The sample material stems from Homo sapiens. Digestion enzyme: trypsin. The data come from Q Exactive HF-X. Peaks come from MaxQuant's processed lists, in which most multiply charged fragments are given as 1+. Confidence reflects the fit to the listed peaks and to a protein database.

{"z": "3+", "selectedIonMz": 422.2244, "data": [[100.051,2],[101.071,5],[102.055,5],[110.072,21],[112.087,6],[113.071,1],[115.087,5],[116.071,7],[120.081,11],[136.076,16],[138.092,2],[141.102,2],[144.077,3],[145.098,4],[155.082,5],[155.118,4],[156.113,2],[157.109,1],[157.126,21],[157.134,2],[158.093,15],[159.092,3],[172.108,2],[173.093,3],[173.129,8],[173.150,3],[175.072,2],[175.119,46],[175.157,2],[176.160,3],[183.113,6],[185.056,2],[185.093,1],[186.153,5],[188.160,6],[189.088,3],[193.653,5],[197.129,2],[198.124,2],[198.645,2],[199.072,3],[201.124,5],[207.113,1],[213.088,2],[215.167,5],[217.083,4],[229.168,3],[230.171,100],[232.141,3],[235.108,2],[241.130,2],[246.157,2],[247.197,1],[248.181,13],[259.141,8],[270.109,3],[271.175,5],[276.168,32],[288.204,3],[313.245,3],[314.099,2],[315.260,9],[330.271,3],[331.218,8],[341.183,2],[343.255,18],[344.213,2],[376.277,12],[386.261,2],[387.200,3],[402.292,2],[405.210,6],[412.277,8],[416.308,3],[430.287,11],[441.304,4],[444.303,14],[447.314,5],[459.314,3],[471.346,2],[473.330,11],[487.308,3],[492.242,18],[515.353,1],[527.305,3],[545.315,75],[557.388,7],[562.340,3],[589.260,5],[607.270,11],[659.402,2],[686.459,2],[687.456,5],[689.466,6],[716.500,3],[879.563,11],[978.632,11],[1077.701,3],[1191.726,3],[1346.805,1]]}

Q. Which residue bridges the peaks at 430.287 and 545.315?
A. The residue mass of aspartate (D) is 115.027, which matches the gap of 115.028.

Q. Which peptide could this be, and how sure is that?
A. [TMT6plex]-LSDLDSETR - 0.99

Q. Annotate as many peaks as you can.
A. 230.171 = tag ion, 545.315 = b3, 175.119 = y1, 276.168 = y2, 343.255 = b1, 492.242 = y4, 158.093 = y1-NH3, 430.287 = b2, 607.270 = y5, 315.260 = a1, 412.277 = b2-H2O, 259.141 = y2-NH3, 405.210 = y3, 112.087 = immonium R-NH3, 589.260 = y5-H2O, 102.055 = immonium E, 527.305 = b3-H2O, 387.200 = y3-H2O, 402.292 = a2, 157.109 = y1-H2O